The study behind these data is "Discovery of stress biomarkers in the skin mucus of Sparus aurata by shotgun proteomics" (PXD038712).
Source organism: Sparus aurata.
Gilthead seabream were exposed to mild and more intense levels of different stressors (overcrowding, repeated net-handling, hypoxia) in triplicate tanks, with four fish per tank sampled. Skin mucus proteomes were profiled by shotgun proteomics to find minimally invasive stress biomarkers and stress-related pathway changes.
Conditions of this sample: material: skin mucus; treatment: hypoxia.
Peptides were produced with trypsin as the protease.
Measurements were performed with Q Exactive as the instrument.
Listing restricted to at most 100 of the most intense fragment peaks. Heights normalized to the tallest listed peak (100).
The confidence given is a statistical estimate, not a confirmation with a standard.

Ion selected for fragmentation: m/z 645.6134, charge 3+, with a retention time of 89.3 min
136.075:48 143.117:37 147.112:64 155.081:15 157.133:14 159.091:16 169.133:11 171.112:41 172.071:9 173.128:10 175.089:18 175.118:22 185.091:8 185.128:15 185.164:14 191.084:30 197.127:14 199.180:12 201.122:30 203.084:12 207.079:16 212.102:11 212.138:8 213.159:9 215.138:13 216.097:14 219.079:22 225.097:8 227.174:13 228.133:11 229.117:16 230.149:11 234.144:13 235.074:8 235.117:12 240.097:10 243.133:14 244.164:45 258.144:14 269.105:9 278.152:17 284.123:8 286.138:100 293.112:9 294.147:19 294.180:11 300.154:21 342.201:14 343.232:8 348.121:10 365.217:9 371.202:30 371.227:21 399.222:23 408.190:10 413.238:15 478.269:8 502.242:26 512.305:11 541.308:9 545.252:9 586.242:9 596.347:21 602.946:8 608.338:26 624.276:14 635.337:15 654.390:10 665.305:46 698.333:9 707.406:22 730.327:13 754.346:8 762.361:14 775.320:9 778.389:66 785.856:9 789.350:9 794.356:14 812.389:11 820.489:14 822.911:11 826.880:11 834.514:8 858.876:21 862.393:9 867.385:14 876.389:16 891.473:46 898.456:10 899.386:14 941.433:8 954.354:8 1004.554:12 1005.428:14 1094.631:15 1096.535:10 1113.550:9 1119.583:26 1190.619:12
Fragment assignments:
- y1, 147.112
- y2, 278.152
- y4, 478.269
- y12^2, 730.327
- y13^2, 794.356
- y14^2, 858.876
- b2, 219.079
- b3, 348.121
- y12-CH4SO^2, 698.333
- y13-CH4SO^2, 762.361
- y14-CH4SO^2, 826.880
- b2-CH4SO, 155.081
- b3-CH4SO, 284.123
- a2, 191.084
- precursor-CH4SO^3, 624.276
- imm. Y, 136.075
Call: M[+15.9949]AEQAERYEDM[+15.9949]ASLMK (0.85)
Monoisotopic mass: 1933.8220 Da
Error: -1.9 ppm
Matched intensity: 18%
Protein: 14-3-3 domain-containing protein (ywhaz, A0A671TNW1)
Residues: 13-28
Residues the ladder does not order: M1-A2, A5-A12, S13-L14